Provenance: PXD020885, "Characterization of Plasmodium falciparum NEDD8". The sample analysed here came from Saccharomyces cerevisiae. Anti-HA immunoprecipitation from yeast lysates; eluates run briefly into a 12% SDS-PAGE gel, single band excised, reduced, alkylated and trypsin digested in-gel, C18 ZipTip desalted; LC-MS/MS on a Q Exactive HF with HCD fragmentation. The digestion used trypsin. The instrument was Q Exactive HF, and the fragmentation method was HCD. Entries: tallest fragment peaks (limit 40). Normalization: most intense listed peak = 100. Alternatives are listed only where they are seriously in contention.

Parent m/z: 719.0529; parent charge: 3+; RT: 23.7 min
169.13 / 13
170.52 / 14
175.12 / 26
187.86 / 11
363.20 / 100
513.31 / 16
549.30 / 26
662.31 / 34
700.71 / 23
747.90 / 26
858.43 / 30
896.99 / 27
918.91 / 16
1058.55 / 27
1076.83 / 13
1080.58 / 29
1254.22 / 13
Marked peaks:
ion	m/z
y1+ +R	175.12
y3+ +ST	363.20
y6+ +PSD	662.31
y8+ +PV	858.43
y10+ +VT	1058.55
b10++	549.30
b17++	896.99
b10-NH3+	1080.58
Candidates:
  SGLRIGRIEDVTPVPSDSTR | 0.90
PTMs: none | Calculated mass: 2154.1393 Da | Precursor error: -1.1 ppm | Share of listed intensity explained: 67% | Bonds covered: 5 of 19 | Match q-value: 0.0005 | Residues the ladder does not order: S1-D10, V11-T12, P13-V14, P15-D17, S18-T19